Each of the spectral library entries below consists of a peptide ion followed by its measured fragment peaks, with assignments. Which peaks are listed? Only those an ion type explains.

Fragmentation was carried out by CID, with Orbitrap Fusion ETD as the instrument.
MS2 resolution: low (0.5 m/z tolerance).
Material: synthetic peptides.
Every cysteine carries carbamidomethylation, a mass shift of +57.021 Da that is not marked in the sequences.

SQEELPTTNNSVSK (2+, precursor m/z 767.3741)
m/z: 234.2 | I: 125 (y2)
m/z: 345.2 | I: 265 (b3)
m/z: 420.3 | I: 105 (y4)
m/z: 456.2 | I: 437 (b4-H2O)
m/z: 534.3 | I: 298 (y5)
m/z: 559.3 | I: 558 (a5)
m/z: 569.3 | I: 1001 (b5-H2O)
m/z: 587.3 | I: 2759 (b5)
m/z: 588.3 | I: 465 (b5 isotope)
m/z: 648.4 | I: 373 (y6)
m/z: 660.0 | I: 360 (y12++)
m/z: 758.6 | I: 650 (precursor-H2O++)
m/z: 886.4 | I: 189 (b8)
m/z: 929.5 | I: 209 (y9-H2O)
m/z: 930.4 | I: 278 (y9-NH3)
m/z: 947.5 | I: 9999 (y9)
m/z: 948.4 | I: 3432 (y9 isotope)
m/z: 1000.4 | I: 101 (b9)
m/z: 1060.5 | I: 1305 (y10)
m/z: 1061.5 | I: 543 (y10 isotope)
m/z: 1189.6 | I: 491 (y11)
m/z: 1190.6 | I: 228 (y11 isotope)
m/z: 1318.6 | I: 626 (y12)
m/z: 1319.6 | I: 313 (y12 isotope)
m/z: 1387.6 | I: 111 (b13)
P(correct): 0.99

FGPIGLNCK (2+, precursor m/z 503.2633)
m/z: 205.2 | I: 252 (b2)
m/z: 302.2 | I: 311 (b3)
m/z: 307.2 | I: 216 (y2)
m/z: 387.3 | I: 1529 (a4)
m/z: 401.4 | I: 9999 (y7++)
m/z: 415.3 | I: 721 (b4)
m/z: 416.2 | I: 135 (b4 isotope)
m/z: 421.2 | I: 878 (y3)
m/z: 422.2 | I: 144 (y3 isotope)
m/z: 429.9 | I: 972 (y8++)
m/z: 472.3 | I: 380 (b5)
m/z: 473.3 | I: 108 (b5 isotope)
m/z: 534.4 | I: 745 (y4)
m/z: 535.3 | I: 169 (y4 isotope)
m/z: 585.3 | I: 576 (b6)
m/z: 586.3 | I: 181 (b6 isotope)
m/z: 591.4 | I: 4033 (y5)
m/z: 592.3 | I: 1094 (y5 isotope)
m/z: 682.4 | I: 120 (b7-NH3)
m/z: 704.4 | I: 422 (y6)
m/z: 705.4 | I: 163 (y6 isotope)
m/z: 801.5 | I: 840 (y7)
m/z: 802.4 | I: 326 (y7 isotope)
m/z: 858.6 | I: 464 (y8)
m/z: 859.5 | I: 231 (b8)
P(correct): 0.99